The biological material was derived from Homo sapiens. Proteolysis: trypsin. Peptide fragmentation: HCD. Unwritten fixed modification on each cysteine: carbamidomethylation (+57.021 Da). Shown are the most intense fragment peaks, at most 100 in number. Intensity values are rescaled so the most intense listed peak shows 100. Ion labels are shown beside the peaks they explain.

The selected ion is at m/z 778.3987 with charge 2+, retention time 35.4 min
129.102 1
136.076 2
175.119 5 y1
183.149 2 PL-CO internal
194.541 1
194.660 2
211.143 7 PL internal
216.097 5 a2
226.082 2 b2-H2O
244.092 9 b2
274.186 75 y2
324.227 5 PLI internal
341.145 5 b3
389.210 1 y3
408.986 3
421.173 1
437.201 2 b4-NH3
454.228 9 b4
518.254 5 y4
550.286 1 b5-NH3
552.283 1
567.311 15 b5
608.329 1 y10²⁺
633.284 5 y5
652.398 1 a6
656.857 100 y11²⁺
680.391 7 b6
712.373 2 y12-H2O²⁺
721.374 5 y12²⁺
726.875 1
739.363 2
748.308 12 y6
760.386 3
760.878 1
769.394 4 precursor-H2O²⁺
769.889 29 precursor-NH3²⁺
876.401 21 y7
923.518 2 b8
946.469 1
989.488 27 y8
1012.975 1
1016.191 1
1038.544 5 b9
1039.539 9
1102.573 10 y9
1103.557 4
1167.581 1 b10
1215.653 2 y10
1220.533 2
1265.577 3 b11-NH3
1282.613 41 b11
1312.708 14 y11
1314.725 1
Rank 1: NEPLIIKDDEDVR
Posterior probability: 99%
Other contenders: -
Modified residues: none
Molecular formula: C66H110N18O25
Theoretical neutral mass: 1554.7890 Da
Precursor mass error: -3.9 ppm
Bond coverage: 12 of 12
From protein: Cadherin-8 (CDH8, P55286)
Position in protein: 649-661
Organism: Homo sapiens
Neutral mass: 1554.783 Da